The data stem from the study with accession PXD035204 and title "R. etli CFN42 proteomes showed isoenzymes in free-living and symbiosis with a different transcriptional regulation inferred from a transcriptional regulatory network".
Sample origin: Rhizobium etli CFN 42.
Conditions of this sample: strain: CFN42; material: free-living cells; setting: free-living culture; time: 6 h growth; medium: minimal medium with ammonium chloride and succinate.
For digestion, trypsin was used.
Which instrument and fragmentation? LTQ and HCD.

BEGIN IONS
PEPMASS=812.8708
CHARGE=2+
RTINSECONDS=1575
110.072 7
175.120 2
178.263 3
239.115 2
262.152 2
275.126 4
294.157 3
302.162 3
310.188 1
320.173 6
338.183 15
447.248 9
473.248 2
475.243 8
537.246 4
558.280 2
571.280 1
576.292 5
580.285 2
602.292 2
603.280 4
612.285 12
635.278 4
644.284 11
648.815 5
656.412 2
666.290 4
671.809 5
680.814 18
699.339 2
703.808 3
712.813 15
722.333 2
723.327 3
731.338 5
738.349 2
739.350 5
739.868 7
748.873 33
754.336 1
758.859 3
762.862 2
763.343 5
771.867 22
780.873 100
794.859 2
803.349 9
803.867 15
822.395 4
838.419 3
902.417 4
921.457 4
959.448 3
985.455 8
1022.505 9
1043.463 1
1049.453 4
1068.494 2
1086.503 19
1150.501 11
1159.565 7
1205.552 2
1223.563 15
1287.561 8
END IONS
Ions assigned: 175.120 is y1+, 262.152 is y2+, 537.246 is y4+, 666.290 is y5+, 803.349 is y6+, 902.417 is y7+, 1049.453 is y8+, 1150.501 is y9+, 1287.561 is y10+, 644.284 is y10++, 712.813 is y11++, 763.343 is y12++, 338.183 is b3+, 475.243 is b4+, 576.292 is b5+, 723.327 is b6+, 822.395 is b7+, 959.448 is b8+, 473.248 is y4-CH4SO+, 602.292 is y5-CH4SO+, 739.350 is y6-CH4SO+, 838.419 is y7-CH4SO+, 985.455 is y8-CH4SO+, 1086.503 is y9-CH4SO+, 1223.563 is y10-CH4SO+, 612.285 is y10-CH4SO++, 635.278 is y10-H2O++, 680.814 is y11-CH4SO++, 703.808 is y11-H2O++, 731.338 is y12-CH4SO++, 754.336 is y12-H2O++, 320.173 is b3-H2O+, 558.280 is b5-H2O+, 310.188 is a3+, 447.248 is a4+, 780.873 is parent-CH4SO++, 803.867 is parent-H2O++, 110.072 is imm H
Hits: {"VTHHTM[+15.9949]VHEQM[+15.9949]SR": "99%"}
Mods: oxidation on M6 and oxidation on M11; Calculated monoisotopic mass: 1623.7246 Da; Mass error: +1.5 ppm; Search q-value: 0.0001; Protein match: Citrate synthase (gltA, Q2K8X4); Protein's organism: Rhizobium etli; Precursor neutral mass: 1623.727 Da; Order not shown by the fragments: Q10-M11